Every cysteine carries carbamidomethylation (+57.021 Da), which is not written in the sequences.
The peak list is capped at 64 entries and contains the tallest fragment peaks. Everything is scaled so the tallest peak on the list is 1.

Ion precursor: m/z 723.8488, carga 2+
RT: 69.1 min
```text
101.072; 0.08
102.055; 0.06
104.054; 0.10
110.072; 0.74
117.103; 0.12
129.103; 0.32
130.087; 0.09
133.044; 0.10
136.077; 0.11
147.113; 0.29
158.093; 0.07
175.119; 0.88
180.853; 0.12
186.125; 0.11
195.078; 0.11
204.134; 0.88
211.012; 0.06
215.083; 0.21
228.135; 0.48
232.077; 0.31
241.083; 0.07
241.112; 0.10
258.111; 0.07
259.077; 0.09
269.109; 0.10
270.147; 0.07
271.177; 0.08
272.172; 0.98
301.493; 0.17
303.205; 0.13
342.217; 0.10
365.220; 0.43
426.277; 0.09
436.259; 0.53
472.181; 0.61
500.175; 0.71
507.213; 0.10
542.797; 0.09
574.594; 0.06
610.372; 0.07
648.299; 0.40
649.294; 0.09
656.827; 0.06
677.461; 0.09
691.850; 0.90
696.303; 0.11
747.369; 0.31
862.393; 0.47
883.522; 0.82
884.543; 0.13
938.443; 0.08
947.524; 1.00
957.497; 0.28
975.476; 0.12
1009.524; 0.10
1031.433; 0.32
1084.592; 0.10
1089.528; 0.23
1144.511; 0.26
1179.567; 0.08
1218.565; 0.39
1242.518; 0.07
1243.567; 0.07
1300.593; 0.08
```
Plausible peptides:
* ACMHPVTSM[+15.9949]LVGK 0.99
PTMs: oxidation on M9; Molecular formula: C60H103N17O18S3; Calculated mass: 1445.6829 Da; Mass error: +0.1 ppm; Bonds covered: 8 of 12; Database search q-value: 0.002; Precursor neutral mass: 1445.683 Da; Order taken from the database: A1-C2, P5-V6, T7-M9
Explained peaks:
mz,ion
147.113,y1
204.134,y2
303.205,y3
947.524,y9
1084.592,y10
542.797,y10++
232.077,b2
500.175,b4
696.303,b6
1031.433,b9
1144.511,b10
1243.567,b11
1300.593,b12
129.103,y1-H2O
130.087,y1-NH3
186.125,y2-H2O
507.213,b9-H2O++
1179.567,b11-CH4SO
472.181,a4
691.850,precursor-CH4SO++
104.054,imm M
110.072,imm H
133.044,imm C(cam)

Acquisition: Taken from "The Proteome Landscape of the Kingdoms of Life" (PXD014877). Conditions of this sample: organism: Gallus gallus; fraction: high-pH fraction 7. Peptides were generated by digestion with trypsin. Fragment spectra were generated by HCD and measured on Q Exactive.